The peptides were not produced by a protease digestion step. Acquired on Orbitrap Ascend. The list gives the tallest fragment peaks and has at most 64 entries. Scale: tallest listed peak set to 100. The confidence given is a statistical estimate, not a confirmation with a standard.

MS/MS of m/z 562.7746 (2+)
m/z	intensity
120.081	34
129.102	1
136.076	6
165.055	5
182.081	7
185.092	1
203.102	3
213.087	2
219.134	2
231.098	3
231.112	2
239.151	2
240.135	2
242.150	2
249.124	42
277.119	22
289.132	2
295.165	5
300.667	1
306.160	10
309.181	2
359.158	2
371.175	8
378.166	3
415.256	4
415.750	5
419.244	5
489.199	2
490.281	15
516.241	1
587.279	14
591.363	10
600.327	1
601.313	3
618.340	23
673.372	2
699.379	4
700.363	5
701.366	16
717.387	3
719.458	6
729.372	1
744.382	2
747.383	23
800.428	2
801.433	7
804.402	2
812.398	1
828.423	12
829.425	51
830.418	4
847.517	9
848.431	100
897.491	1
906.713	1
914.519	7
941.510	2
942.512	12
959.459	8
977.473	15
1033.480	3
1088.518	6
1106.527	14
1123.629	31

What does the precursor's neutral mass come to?
Applying (m/z − 1.00728) × 2 yields 1123.535 Da.

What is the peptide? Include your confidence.
FETEQALRM (very high, 99%)

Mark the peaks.
* 848.431 = y7
* 249.124 = a2
* 120.081 = imm F
* 618.340 = y5
* 747.383 = y6
* 277.119 = b2
* 490.281 = y4
* 977.473 = y8
* 306.160 = y2
* 959.459 = y8-H2O
* 419.244 = y3
* 830.418 = y7-H2O
* 378.166 = b3
* 203.102 = internal-ET-CO
* 601.313 = y5-NH3
* 231.098 = internal-ET
* 359.158 = internal-TEQ
* 213.087 = internal-ET-H2O
* 489.199 = b4-H2O
* 289.132 = y2-NH3
* 729.372 = y6-H2O

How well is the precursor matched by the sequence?
Against the calculated m/z of 562.7739, the error is +1.3 ppm.

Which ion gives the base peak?
The ion observed at m/z 848.431 is y7. It represents the last 7 residues (TEQALRM), charge 1+.

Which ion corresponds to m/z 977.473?
What appears at m/z 977.473 is y8, namely the last 8 residues (ETEQALRM), charge 1+.